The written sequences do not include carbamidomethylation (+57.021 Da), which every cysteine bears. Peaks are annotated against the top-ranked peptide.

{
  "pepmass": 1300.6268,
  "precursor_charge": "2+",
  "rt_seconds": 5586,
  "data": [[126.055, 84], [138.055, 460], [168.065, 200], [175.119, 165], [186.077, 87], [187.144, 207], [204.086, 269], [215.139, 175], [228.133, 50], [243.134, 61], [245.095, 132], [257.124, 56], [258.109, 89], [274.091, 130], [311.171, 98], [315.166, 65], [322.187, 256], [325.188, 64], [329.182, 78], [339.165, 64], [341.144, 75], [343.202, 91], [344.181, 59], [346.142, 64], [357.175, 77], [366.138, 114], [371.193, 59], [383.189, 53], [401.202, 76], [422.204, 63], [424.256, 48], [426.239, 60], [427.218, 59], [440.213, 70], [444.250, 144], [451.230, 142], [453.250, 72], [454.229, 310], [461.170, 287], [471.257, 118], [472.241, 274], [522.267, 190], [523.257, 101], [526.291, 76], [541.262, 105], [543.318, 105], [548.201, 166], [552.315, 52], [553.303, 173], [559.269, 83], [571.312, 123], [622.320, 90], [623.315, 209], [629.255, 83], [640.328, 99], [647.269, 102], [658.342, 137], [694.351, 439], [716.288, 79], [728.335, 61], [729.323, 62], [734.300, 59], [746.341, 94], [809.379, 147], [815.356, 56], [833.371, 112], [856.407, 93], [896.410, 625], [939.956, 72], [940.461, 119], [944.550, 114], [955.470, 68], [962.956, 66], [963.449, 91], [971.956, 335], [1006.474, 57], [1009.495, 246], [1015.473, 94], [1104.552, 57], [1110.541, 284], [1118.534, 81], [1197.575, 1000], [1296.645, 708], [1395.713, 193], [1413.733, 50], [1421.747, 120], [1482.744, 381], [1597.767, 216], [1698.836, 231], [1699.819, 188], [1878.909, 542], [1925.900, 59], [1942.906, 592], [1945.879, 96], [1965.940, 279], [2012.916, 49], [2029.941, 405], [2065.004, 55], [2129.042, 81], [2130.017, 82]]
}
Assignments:
175.119 y1
322.187 y2
451.230 y3
522.267 y4
623.315 y5
694.351 y6
809.379 y7
896.410 y8
1009.495 y9
1110.541 y10
1197.575 y11
1296.645 y12
1395.713 y13
1482.744 y14
1597.767 y15
1942.906 y18
971.956 y18^2+
2029.941 y19
1015.473 y19^2+
215.139 b2
344.181 b3
401.202 b4
472.241 b5
571.312 b6
658.342 b7
1878.909 y18-CH4SO
939.956 y18-CH4SO^2+
962.956 y18-H2O^2+
963.449 y18-NH3^2+
1965.940 y19-CH4SO
2012.916 y19-NH3
1006.474 y19-H2O^2+
2065.004 y20-CH4SO
383.189 b4-H2O
454.229 b5-H2O
553.303 b6-H2O
640.328 b7-H2O
187.144 a2
228.133 int GAV
243.134 int LQ[Deamidated]
245.095 int PM[Oxidation]
258.109 int Q[Deamidated]GA
315.166 int GAVS
346.142 int PM[Oxidation]T
357.175 int Q[Deamidated]GAV
371.193 int LQ[Deamidated]GA
461.170 int PM[Oxidation]TD
548.201 int PM[Oxidation]TDS
647.269 int PM[Oxidation]TDSV
940.461 y18-CH4SO^2+ isotope
Call: TLQ[Deamidated]GAVSPM[Oxidation]TDSVVSTISDATAEFR
Conf.: highly likely
Alternative assignments: TLQ[Deamidated]GAVSP[Oxidation]MTDSVVSTISDATAEFR - less likely
The site of the modification is ambiguous.
Modified residues: deamidation on Q3 and oxidation on M9; Molecular formula: C109H178N28O43S; Intensity explained: 68%; Bonds covered: 21 of 24; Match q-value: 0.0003; Protein: Apolipoprotein A-I (LOC127362115, A0A8P4GDQ8); Protein positions: 79-103; Organism: Dicentrarchus labrax; Neutral mass: 2599.239 Da

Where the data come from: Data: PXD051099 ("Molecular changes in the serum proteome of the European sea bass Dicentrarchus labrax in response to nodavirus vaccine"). The analysed material came from Dicentrarchus labrax. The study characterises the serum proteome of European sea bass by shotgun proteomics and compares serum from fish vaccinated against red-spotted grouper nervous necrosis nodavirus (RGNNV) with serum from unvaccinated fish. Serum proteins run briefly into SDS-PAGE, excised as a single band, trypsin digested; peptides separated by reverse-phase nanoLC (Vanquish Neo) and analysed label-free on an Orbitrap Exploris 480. Sample conditions: material: blood serum. Digestion was done with trypsin. These spectra were measured on Orbitrap Exploris 480.